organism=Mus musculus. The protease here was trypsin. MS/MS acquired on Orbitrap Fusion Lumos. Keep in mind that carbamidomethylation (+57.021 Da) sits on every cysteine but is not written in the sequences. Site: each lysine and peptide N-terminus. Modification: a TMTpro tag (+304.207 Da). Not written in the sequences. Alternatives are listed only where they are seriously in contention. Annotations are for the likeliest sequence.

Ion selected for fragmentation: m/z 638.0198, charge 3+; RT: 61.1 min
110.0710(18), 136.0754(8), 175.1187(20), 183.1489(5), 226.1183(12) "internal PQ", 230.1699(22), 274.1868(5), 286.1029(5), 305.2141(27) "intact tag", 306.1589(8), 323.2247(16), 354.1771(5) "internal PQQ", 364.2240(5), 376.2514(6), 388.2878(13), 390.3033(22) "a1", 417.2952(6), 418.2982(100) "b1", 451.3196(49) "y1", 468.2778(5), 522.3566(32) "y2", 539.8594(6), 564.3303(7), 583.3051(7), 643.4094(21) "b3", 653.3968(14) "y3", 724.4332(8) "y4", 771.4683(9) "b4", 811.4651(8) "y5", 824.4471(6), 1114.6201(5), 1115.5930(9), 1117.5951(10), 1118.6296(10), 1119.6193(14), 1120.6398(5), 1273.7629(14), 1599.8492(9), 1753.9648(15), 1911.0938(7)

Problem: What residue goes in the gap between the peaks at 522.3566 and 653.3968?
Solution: A gap of 131.0402 fits methionine (M), residue mass 131.0405.

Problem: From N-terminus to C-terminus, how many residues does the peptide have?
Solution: It has 12 residues.

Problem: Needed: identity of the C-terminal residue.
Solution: K = lysine.

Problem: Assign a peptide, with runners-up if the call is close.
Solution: IPQQNSESAMAK (99%)

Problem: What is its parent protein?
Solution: Polyadenylate-binding protein-interacting protein 1 (Paip1, Q8VE62), residues 25 to 36.